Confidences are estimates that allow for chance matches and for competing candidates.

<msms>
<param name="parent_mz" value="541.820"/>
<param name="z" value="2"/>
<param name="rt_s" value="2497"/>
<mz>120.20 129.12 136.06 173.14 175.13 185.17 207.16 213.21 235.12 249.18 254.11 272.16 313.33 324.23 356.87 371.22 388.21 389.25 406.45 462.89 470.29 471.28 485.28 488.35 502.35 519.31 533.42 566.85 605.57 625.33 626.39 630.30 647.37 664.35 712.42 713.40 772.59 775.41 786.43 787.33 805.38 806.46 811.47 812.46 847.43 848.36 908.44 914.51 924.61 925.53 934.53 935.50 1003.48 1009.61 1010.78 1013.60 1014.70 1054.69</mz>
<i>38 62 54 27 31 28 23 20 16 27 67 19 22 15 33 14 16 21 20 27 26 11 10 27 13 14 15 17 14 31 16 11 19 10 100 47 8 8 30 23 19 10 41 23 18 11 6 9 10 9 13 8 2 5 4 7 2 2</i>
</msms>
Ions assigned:
ion	m/z
y4	406.45
y5 +L	519.31
y8 +SKL	847.43
y9 +S	934.53
b2 +FS	235.12
y1-H2O	129.12
y4-H2O	388.21
y4-NH3	389.25
y5-NH3	502.35
a2	207.16
Candidate: FSSKLLATSK picked at isotope +1 - 0.85 / RDVLDLVPR - 0.10
Mods: none
Formula: C49H84N12O15
Calculated monoisotopic mass: 1080.6179 Da
Intensity explained: 17%
Bonds covered: 4 of 9
Order taken from the database: S3-L5, A7-K10

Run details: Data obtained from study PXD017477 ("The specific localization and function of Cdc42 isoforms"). The sample was taken from Homo sapiens. Experimental condition: strain: HEK; material: cell lysate; extract: GFP-Trap immunoprecipitation, on-bead trypsin/LysC digest; time: 2 days after transfection. Enzyme used for proteolysis: trypsin. The instrument was Orbitrap Fusion, and the fragmentation method was HCD. Fragments were measured at unit resolution, so match them within 0.5 m/z.